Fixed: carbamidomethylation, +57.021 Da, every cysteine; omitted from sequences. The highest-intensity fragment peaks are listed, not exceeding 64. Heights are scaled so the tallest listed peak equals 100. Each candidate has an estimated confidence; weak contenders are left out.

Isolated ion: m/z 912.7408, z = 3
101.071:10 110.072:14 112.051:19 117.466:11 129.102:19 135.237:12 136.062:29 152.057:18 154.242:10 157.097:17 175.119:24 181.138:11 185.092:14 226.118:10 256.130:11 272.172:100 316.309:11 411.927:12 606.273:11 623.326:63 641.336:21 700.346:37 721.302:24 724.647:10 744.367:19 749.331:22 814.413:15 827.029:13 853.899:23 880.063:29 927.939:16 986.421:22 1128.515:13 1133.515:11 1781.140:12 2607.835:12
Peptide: none found

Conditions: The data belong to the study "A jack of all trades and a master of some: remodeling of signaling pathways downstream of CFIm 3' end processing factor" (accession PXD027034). The specimen is from Homo sapiens. The sample: material: cultured cells (cell line). Mass spectrometer: Q Exactive HF.